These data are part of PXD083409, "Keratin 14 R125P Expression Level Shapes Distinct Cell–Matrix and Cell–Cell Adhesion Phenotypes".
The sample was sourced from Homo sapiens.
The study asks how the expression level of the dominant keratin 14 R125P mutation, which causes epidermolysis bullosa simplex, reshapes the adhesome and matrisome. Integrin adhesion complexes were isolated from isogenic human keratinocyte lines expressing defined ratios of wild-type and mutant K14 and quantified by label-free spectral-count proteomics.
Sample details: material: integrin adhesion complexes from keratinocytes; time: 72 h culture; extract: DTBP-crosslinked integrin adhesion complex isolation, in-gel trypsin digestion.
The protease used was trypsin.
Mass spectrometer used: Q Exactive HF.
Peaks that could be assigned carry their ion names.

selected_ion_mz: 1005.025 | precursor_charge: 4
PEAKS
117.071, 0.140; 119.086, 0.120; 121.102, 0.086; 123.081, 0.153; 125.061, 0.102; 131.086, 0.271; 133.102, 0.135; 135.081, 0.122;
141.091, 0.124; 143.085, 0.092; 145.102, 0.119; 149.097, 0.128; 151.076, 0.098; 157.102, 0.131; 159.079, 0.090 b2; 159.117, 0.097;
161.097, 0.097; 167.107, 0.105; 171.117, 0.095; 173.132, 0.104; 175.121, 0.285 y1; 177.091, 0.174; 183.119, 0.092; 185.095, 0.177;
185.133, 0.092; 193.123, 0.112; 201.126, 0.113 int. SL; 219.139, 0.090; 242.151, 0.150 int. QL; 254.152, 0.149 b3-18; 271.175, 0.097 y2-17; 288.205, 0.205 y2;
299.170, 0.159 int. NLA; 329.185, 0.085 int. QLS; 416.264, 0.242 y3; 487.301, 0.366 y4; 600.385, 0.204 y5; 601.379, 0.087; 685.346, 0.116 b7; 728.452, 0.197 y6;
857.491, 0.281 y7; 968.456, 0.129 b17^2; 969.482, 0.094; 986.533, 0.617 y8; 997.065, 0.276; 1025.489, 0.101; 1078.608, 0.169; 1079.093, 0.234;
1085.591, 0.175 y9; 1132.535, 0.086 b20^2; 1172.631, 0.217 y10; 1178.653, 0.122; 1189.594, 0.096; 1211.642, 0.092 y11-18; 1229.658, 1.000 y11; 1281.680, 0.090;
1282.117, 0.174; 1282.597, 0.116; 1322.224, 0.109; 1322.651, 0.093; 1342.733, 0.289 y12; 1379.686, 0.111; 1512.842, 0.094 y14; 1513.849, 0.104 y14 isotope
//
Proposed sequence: ASLEGNLAETENRYC[Carbamidomethyl]VQLSQIQGLIGSVEEQLAQLR (0.90)
Modified residues: carbamidomethylation on C15
Chemical formula: C170H282N50O60S
Cleavages seen: 17 of 35
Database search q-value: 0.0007
Protein's organism: Homo sapiens
Neutral mass: 4016.071 Da
Order not fixed by the main ion series: A1-S2, L3-L7, A8-Q17, L18-Q20, I21-Q22, G23-L24